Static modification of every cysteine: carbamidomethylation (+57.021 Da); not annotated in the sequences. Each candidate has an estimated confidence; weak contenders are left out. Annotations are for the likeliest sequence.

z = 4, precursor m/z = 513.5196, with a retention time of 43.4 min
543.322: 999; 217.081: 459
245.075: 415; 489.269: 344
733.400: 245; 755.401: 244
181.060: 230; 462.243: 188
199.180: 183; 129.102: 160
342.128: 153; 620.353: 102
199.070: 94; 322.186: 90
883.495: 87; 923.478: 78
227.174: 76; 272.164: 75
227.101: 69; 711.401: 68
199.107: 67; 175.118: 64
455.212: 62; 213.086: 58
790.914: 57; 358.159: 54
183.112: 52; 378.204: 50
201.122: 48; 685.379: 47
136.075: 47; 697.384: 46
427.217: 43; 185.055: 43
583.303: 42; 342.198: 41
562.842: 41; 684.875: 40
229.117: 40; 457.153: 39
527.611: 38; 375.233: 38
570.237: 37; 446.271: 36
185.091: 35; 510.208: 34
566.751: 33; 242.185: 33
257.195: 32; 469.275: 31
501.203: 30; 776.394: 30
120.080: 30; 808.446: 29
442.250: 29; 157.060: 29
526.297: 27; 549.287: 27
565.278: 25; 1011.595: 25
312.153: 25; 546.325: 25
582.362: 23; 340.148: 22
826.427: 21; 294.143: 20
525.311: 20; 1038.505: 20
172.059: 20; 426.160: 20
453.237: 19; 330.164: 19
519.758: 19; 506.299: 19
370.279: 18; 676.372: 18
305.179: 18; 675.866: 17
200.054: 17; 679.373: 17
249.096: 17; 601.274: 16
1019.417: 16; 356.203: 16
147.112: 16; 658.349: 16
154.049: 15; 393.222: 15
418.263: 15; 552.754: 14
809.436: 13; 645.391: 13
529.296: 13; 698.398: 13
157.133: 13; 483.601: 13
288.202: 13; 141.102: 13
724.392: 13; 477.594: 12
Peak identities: 175.118 (y1 +R), 288.202 (y2 +L), 375.233 (y3 +S), 446.271 (y4 +A), 543.322 (y5 +P), 272.164 (y5^2), 658.349 (y6 +D), 755.401 (y7 +P), 378.204 (y7^2), 883.495 (y8 +K), 442.250 (y8^2), 1011.595 (y9 +K), 506.299 (y9^2), 562.842 (y10^2 +L), 620.353 (y11^2 +D), 684.875 (y12^2 +E), 733.400 (y13^2 +P), 489.269 (y13^3), 790.914 (y14^2 +D), 527.611 (y14^3), 245.075 (b2 +DE), 358.159 (b3 +L), 525.311 (y5-H2O), 526.297 (y5-NH3), 675.866 (y12-H2O^2), 724.392 (y13-H2O^2), 340.148 (b3-H2O), 453.237 (b4-H2O), 217.081 (a2), 330.164 (a3), 183.112 (internal SL-H2O), 185.091 (internal DP-CO), 199.107 (internal PE-CO), 199.180 (internal LL-CO), 201.122 (internal SL), 213.086 (internal DP), 227.101 (internal PE), 227.174 (internal LL), 229.117 (internal LD), 242.185 (internal LK), 257.195 (internal KK), 342.128 (internal DPE), 342.198 (internal LLD), 370.279 (internal LKK), 455.212 (internal LDPE), 457.153 (internal DPED), 469.275 (internal KKPD), 583.303 (internal PEDLK), 711.401 (internal PEDLKK), 676.372 (y12-H2O^2 isotope), 685.379 (y12^2 isotope)
Best hit: DELLDPEDLKKPDPASLR
Reliability: 0.99
Mods: none; Calculated monoisotopic mass: 2050.0582 Da; Precursor error: -4.4 ppm; Protein's organism: Homo sapiens; Observed mass: 2050.049 Da; Residues the ladder does not order: D1-E2

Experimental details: Biological source: Homo sapiens. Fragmentation method: HCD.